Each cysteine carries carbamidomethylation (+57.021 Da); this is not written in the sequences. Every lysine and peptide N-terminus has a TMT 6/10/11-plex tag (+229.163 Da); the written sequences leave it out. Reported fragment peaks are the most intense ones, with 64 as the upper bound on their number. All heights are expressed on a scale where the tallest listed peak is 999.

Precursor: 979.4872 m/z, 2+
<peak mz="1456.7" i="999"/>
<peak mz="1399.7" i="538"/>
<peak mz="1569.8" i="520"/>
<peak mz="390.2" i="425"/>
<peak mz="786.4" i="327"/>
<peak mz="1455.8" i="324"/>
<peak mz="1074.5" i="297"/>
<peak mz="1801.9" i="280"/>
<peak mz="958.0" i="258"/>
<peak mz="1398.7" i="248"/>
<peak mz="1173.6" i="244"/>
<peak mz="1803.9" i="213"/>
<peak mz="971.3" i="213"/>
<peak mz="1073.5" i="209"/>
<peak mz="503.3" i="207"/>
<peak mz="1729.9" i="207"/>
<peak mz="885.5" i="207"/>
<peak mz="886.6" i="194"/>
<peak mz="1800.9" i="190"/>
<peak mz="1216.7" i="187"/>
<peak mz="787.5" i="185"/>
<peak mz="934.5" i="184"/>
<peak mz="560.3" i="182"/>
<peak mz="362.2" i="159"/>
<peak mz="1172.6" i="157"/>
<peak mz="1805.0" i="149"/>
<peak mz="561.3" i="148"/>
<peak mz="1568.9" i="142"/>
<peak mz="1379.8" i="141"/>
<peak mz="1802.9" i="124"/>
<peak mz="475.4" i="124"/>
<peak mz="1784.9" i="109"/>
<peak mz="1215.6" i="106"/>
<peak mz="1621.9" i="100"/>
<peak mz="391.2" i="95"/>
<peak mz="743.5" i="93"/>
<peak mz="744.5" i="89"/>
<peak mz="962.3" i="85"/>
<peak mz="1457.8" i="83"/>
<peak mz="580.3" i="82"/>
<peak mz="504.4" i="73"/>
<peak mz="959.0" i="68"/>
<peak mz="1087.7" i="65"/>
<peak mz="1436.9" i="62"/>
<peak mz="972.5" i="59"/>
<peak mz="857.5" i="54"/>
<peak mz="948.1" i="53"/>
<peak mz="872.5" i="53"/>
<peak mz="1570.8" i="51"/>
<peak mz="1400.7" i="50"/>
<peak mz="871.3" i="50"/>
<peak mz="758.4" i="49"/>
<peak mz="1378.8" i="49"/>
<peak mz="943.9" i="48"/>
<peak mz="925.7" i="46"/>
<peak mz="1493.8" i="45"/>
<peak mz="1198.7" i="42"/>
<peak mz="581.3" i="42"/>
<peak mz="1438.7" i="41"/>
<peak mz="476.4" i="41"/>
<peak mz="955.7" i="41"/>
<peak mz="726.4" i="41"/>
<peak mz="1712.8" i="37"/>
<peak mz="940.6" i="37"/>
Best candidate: CLGPEVTTQYGGQYR
Probability: 0.99
Alternatives: none in contention
Modifications: only the fixed ones
Calculated mass: 1956.9567 Da
Share of listed intensity explained: 38%
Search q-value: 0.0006
Species: Homo sapiens
Precursor neutral mass: 1956.960 Da
Specificity: one end was not made by the enzyme
Ions assigned:
<peak mz="1456.7" i="999"/> "n/a"
<peak mz="1399.7" i="538"/> "n/a"
<peak mz="1569.8" i="520"/> "n/a"
<peak mz="390.2" i="425"/> "b1+"
<peak mz="786.4" i="327"/> "b5+"
<peak mz="1455.8" i="324"/> "y13+"
<peak mz="1074.5" i="297"/> "n/a"
<peak mz="1801.9" i="280"/> "n/a"
<peak mz="958.0" i="258"/> "n/a"
<peak mz="1398.7" i="248"/> "y12+"
<peak mz="1173.6" i="244"/> "n/a"
<peak mz="1803.9" i="213"/> "n/a"
<peak mz="971.3" i="213"/> "n/a"
<peak mz="1073.5" i="209"/> "y9+"
<peak mz="503.3" i="207"/> "b2+"
<peak mz="1729.9" i="207"/> "n/a"
<peak mz="885.5" i="207"/> "b6+"
<peak mz="886.6" i="194"/> "n/a"
<peak mz="1800.9" i="190"/> "n/a"
<peak mz="1216.7" i="187"/> "n/a"
<peak mz="787.5" i="185"/> "b5+ iso1"
<peak mz="934.5" i="184"/> "n/a"
<peak mz="560.3" i="182"/> "b3+"
<peak mz="362.2" i="159"/> "a1+"
<peak mz="1172.6" i="157"/> "y10+"
<peak mz="1805.0" i="149"/> "n/a"
<peak mz="561.3" i="148"/> "n/a"
<peak mz="1568.9" i="142"/> "y14+"
<peak mz="1379.8" i="141"/> "n/a"
<peak mz="1802.9" i="124"/> "n/a"
<peak mz="475.4" i="124"/> "a2+"
<peak mz="1784.9" i="109"/> "n/a"
<peak mz="1215.6" i="106"/> "b9+"
<peak mz="1621.9" i="100"/> "n/a"
<peak mz="391.2" i="95"/> "b1+ iso1"
<peak mz="743.5" i="93"/> "y6+"
<peak mz="744.5" i="89"/> "n/a"
<peak mz="962.3" i="85"/> "n/a"
<peak mz="1457.8" i="83"/> "n/a"
<peak mz="580.3" i="82"/> "y5+"
<peak mz="504.4" i="73"/> "b2+ iso1"
<peak mz="959.0" i="68"/> "n/a"
<peak mz="1087.7" i="65"/> "b8+"
<peak mz="1436.9" i="62"/> "n/a"
<peak mz="972.5" i="59"/> "n/a"
<peak mz="857.5" i="54"/> "a6+"
<peak mz="948.1" i="53"/> "n/a"
<peak mz="872.5" i="53"/> "n/a"
<peak mz="1570.8" i="51"/> "n/a"
<peak mz="1400.7" i="50"/> "n/a"
<peak mz="871.3" i="50"/> "y7+"
<peak mz="758.4" i="49"/> "a5+"
<peak mz="1378.8" i="49"/> "b10+"
<peak mz="943.9" i="48"/> "n/a"
<peak mz="925.7" i="46"/> "n/a"
<peak mz="1493.8" i="45"/> "n/a"
<peak mz="1198.7" i="42"/> "b9-NH3+"
<peak mz="581.3" i="42"/> "y5+ iso1"
<peak mz="1438.7" i="41"/> "y13-NH3+"
<peak mz="476.4" i="41"/> "n/a"
<peak mz="955.7" i="41"/> "n/a"
<peak mz="726.4" i="41"/> "y6-NH3+"
<peak mz="1712.8" i="37"/> "n/a"
<peak mz="940.6" i="37"/> "n/a"

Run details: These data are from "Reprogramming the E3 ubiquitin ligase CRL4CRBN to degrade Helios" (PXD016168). The sample was obtained from Homo sapiens. The sample: run type: fraction series; strain: Jurkat; material: cells; health: T-cell acute lymphoblastic leukemia cell line; time: 4 hours; tmt channels: vehicle (DMSO) x3, ALV1 1 µM, ALV2 1 µM; fraction: 20. Enzymatic digestion was performed using trypsin. Acquired on Orbitrap Fusion Lumos with CID. Expect fragment mass errors of up to 0.5 m/z.